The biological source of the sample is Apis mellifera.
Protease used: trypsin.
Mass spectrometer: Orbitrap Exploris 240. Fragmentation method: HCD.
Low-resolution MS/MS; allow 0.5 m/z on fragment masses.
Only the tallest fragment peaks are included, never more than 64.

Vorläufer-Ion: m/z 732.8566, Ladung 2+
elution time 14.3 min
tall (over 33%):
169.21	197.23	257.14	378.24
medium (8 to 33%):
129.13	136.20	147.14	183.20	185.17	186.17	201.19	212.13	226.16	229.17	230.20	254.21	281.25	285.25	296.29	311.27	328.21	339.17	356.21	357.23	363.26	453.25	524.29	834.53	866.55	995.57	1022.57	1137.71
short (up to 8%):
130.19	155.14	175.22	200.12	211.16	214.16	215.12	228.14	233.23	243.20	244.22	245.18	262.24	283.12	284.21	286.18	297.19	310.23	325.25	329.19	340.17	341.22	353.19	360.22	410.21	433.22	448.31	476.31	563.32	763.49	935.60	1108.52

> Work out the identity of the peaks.
* 147.14 = y(1) +K
* 363.26 = y(3) +SE
* 476.31 = y(4) +I
* 563.32 = y(5) +S
* 866.55 = y(8) +SES
* 995.57 = y(9) +E
* 1108.52 = y(10) +I
* 229.17 = b(2) +EV
* 357.23 = b(3) +Q
* 129.13 = y(1)-H2O
* 211.16 = b(2)-H2O
* 339.17 = b(3)-H2O
* 453.25 = b(4)-NH3
* 201.19 = a(2)

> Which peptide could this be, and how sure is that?
EVQIESESSISEK (0.99)

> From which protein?
Mitochondrial ornithine transporter 1 (LOC552595, A0A7M7GZ00), residues 150 to 162.

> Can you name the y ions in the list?
y1, y3, y4, y5, y8, y9 and y10.